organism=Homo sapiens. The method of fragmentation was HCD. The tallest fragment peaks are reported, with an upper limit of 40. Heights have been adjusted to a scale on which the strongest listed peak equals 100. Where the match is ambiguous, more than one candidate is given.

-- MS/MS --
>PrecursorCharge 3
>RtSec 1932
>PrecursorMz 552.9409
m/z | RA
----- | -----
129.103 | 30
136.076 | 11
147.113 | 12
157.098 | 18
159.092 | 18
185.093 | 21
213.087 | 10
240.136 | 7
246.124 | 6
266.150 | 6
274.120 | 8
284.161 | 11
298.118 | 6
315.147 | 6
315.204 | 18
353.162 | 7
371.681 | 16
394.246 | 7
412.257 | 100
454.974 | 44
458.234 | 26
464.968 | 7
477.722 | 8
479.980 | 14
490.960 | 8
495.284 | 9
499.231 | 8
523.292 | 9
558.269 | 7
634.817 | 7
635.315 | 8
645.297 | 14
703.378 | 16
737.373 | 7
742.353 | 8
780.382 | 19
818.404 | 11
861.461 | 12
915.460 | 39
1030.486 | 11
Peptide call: PSWQKDPDYQPPAK
Reliability: almost certain
PTMs: none; Error: +3.9 ppm; Intensity explained: 77%; Protein: Transcriptional repressor CTCF (CTCF, P49711); Location: 189-202; Taxon: Homo sapiens; Residues the ladder does not order: W3-Q4, Y9-Q10, P12-A13
Explained peaks:
* 129.10 = y1-H2O
* 136.08 = Imm-Y
* 147.11 = y1
* 157.10 = a2
* 159.09 = Imm-W
* 185.09 = b2
* 213.09 = int DP
* 246.12 = int SW-CO
* 266.15 = int PPA
* 274.12 = int SW
* 315.15 = int WQ
* 315.20 = y3
* 353.16 = b3-H2O
* 371.68 = b6^2
* 394.25 = y4-H2O
* 412.26 = y4
* 458.23 = y8^2
* 477.72 = b8^2
* 499.23 = b4
* 523.29 = y5-NH3
* 558.27 = int WQKD
* 634.82 = y11-H2O^2
* 635.32 = y11-NH3^2
* 703.38 = y6
* 742.35 = b6
* 780.38 = y13^2
* 818.40 = y7
* 915.46 = y8
* 1030.49 = y9